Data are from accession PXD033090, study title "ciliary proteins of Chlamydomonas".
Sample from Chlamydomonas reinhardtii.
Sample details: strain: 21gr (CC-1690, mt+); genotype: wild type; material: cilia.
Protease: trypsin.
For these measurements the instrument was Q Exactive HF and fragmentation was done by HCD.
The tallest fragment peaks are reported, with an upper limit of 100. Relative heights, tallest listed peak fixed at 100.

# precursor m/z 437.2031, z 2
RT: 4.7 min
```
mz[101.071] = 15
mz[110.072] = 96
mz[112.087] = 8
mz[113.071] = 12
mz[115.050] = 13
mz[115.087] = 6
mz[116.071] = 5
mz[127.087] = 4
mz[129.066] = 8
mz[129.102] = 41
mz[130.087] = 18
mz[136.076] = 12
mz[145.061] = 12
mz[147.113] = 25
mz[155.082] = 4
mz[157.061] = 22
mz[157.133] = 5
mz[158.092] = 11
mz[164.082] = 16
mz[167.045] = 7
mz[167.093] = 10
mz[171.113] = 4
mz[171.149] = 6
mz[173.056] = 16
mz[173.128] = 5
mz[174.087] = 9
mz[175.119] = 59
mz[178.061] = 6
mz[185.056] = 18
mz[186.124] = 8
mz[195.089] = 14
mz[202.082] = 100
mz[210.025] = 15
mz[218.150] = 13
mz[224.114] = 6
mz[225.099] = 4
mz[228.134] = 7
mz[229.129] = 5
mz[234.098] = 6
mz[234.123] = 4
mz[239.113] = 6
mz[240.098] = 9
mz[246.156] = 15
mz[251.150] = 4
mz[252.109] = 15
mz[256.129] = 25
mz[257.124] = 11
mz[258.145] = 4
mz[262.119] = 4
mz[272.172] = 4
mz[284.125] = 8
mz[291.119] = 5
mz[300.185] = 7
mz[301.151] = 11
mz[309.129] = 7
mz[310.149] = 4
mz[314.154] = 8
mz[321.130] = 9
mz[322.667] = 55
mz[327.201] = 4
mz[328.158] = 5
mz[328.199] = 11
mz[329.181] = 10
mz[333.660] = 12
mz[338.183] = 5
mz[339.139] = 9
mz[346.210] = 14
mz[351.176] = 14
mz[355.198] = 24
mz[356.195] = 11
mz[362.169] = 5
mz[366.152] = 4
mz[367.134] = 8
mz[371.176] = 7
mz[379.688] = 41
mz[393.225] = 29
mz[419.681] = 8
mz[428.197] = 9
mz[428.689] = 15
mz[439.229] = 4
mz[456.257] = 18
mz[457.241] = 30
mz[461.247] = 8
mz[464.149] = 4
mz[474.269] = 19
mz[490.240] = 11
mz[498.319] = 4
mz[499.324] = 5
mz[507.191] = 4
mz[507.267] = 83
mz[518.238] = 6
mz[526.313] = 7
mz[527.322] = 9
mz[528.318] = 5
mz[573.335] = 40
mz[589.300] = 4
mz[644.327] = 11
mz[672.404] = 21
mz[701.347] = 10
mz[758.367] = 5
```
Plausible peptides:
1. N[+0.9840]GGHNFAR (99%)
PTMs: deamidation on N1
Chemical formula: C36H52N14O12
Calculated monoisotopic mass: 872.3889 Da
Error: +3.1 ppm
Intensity explained: 51%
Bonds covered: 7 of 7
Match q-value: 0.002
Protein: Uncharacterized protein (CHLRE_15g640000v5, A0A2K3CWN0)
Location: 1012-1019
Organism: Chlamydomonas reinhardtii
Measured neutral mass: 872.392 Da
Stretches of unproven order: none
Peak identities:
175.119 → y1
246.156 → y2
393.225 → y3
507.267 → y4
644.327 → y5
322.667 → y5 2+
701.347 → y6
351.176 → y6 2+
758.367 → y7
379.688 → y7 2+
173.056 → b2
367.134 → b4
158.092 → y1-NH3
229.129 → y2-NH3
490.240 → y4-NH3
314.154 → y5-NH3 2+
371.176 → y7-NH3 2+
464.149 → b5-NH3
145.061 → a2
202.082 → a3
339.139 → a4
428.197 → parent-H2O 2+
428.689 → parent-NH3 2+
115.050 → int. GG
167.093 → int. GH-CO
195.089 → int. GH
224.114 → int. HN-CO
234.123 → int. NF-CO
252.109 → int. HN
262.119 → int. NF
309.129 → int. GHN
366.152 → int. GGHN
110.072 → Imm-H
112.087 → Imm-R-NH3